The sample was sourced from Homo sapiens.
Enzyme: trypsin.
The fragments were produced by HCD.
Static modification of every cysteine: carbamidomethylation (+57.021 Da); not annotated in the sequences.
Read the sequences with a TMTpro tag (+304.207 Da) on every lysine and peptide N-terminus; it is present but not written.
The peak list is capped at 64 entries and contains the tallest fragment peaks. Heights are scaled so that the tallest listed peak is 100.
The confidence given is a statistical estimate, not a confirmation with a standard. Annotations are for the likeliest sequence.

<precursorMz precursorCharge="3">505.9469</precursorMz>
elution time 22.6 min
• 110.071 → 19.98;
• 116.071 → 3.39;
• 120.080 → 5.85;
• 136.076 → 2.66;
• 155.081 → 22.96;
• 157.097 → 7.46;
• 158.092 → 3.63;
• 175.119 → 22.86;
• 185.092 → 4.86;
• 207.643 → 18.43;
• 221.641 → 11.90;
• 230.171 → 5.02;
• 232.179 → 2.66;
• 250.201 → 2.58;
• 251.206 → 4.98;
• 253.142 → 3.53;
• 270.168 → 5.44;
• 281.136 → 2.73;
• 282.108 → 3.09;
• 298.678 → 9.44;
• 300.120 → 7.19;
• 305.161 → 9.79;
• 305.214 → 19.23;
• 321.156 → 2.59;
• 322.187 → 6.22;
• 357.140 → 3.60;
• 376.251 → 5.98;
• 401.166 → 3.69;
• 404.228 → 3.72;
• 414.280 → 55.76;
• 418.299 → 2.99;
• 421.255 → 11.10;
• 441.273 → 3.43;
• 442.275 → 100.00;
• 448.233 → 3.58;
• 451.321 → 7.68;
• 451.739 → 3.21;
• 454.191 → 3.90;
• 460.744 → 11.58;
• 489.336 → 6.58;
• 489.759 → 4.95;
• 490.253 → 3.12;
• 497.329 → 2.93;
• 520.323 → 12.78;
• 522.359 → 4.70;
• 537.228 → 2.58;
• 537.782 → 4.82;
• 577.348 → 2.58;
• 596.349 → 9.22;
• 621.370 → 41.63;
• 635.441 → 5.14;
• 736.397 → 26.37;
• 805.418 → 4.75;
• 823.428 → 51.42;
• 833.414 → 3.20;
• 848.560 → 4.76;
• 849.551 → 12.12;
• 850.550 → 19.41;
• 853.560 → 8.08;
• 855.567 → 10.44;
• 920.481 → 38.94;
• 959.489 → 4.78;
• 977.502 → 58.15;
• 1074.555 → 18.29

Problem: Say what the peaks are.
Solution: 175.12 y1, 322.19 y2, 421.26 y3, 520.32 y4, 621.37 y5, 736.40 y6, 823.43 y7, 920.48 y8, 460.74 y8²⁺, 977.50 y9, 1074.56 y10, 537.78 y10²⁺, 442.28 b1, 221.64 b1²⁺, 270.17 b2²⁺, 596.35 b3, 298.68 b3²⁺, 448.23 b6²⁺, 158.09 y1-NH3, 305.16 y2-NH3, 404.23 y3-NH3, 805.42 y7-H2O, 451.74 y8-H2O²⁺, 959.49 y9-H2O, 414.28 a1, 155.08 int PG, 157.10 int PS-CO, 185.09 int PS, 282.11 int PSD-H2O, 300.12 int PSD, 357.14 int GPSD, 401.17 int PSDT, 454.19 int PGPSD, 110.07 immonium H, 120.08 immonium F, 305.21 whole tag

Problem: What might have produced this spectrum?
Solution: HPGPSDTVVFR, 99%

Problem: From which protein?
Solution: Rho guanine nucleotide exchange factor 5 (ARHGEF5, Q12774), residues 1061 to 1071.

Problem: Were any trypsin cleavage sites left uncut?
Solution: No, none.